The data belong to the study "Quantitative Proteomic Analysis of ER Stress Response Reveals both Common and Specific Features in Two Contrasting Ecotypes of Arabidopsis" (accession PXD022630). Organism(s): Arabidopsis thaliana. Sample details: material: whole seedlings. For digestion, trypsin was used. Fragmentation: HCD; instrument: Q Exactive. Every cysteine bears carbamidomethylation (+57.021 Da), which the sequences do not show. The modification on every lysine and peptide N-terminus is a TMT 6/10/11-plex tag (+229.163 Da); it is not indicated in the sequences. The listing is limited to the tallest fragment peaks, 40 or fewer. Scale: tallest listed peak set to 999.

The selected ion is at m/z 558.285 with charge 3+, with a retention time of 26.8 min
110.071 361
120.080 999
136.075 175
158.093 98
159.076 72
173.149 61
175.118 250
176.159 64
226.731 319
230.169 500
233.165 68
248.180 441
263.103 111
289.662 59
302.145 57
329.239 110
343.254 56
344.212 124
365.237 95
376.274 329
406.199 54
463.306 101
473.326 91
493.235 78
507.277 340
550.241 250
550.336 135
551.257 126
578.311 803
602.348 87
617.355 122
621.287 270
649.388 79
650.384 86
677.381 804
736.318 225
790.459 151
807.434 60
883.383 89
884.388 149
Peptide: NYAVIFDAGSSGSR
Assignment confidence: very strong
Chemical formula: C70[13C]4H114N19[15N]O24
Theoretical neutral mass: 1671.8419 Da
Matched intensity: 62%
Backbone bonds with an ion: 10 of 13
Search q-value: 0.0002
Fragment ions:
120.08 immonium F
136.08 immonium Y
158.09 y1-NH3+
175.12 y1+
230.17 whole tag
263.10 int(FD)
302.15 y3-NH3+
344.21 b1+
406.20 y4+
493.24 y5+
507.28 b2+
578.31 b3+
621.29 y7+
649.39 a4+
677.38 b4+
736.32 y8+
790.46 b5+
883.38 y9+